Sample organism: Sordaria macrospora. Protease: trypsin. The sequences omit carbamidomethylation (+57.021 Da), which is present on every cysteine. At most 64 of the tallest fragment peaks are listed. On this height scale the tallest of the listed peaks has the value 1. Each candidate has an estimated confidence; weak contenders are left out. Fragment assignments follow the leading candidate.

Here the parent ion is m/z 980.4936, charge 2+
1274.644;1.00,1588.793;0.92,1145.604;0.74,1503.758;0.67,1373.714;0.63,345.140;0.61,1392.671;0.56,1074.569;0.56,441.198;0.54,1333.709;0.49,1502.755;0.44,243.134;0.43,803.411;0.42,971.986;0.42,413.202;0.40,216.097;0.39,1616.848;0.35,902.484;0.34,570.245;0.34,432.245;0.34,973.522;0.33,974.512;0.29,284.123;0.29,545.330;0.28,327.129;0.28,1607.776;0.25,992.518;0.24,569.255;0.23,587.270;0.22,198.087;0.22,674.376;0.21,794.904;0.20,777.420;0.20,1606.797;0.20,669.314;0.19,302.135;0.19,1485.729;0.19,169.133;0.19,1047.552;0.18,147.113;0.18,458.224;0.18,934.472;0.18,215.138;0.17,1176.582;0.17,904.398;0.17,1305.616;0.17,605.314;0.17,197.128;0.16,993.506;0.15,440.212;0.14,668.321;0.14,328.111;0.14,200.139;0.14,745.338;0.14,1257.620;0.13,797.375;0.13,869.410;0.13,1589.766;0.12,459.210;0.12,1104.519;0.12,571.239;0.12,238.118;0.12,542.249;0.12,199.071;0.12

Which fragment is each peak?
147.11 is y1, 432.25 is y4, 545.33 is y5, 674.38 is y6, 803.41 is y7, 902.48 is y8, 973.52 is y9, 1074.57 is y10, 1145.60 is y11, 1274.64 is y12, 1373.71 is y13, 1502.76 is y14, 216.10 is b2, 345.14 is b3, 458.22 is b4, 587.27 is b5, 1257.62 is y12-17, 1485.73 is y14-17, 198.09 is b2-18, 199.07 is b2-17, 327.13 is b3-18, 328.11 is b3-17, 440.21 is b4-18, 441.20 is b4-17, 569.26 is b5-18, 570.25 is b5-17, 668.32 is b6-18, 669.31 is b6-17, 797.38 is b7-18, 971.99 is p-17^2+, 215.14 is internal EI-28, 243.13 is internal EI, 459.21 is internal SEIE, 1503.76 is y14 isotope

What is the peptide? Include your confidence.
QSEIEVEATAVEEIGEVK
P(correct): 0.99
Could also be: none close
Probable second peptide in the scan: ETAAPVSEEIETVSEEIK/2 at m/z 980.98, with 302.14 is b3, 605.31 is y5, 934.47 is y8, 1047.55 is y9, 1392.67 is y12, 1588.79 is y14